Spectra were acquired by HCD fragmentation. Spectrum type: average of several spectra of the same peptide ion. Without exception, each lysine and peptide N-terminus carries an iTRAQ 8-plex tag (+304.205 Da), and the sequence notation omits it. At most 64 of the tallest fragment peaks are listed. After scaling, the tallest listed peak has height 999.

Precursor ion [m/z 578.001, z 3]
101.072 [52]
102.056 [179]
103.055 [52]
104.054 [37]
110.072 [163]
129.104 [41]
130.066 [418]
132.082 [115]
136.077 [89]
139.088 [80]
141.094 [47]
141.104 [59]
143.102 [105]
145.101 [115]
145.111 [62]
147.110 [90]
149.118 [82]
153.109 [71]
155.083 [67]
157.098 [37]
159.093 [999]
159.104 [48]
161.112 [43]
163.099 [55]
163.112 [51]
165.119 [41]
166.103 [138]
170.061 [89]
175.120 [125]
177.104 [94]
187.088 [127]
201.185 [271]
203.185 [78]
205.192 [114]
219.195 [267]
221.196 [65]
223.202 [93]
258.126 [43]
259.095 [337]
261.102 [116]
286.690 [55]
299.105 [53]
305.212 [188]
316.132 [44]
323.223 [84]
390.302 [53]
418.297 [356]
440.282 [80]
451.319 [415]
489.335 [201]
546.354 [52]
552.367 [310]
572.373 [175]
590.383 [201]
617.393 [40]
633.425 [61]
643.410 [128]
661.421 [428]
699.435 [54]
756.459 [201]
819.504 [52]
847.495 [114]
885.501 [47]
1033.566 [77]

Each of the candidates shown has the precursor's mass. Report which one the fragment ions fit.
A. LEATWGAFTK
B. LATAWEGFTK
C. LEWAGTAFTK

B
How many b and y ions match? 5 for A, 11 for B and 5 for C.

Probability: 99%
Annotated peaks: E immonium (102.06), W immonium (159.09), internal AW (258.13), whole tag (305.21), internal WE (316.13), a1+ (390.30), b1+ (418.30), y1+ (451.32), b2+ (489.34), y2+ (552.37), b3-H2O+ (572.37), b3+ (590.38), a4+ (633.43), b4-H2O+ (643.41), b4+ (661.42), y3+ (699.44), y4+ (756.46), a5+ (819.50), b5+ (847.50), y5+ (885.50), b7+ (1033.57)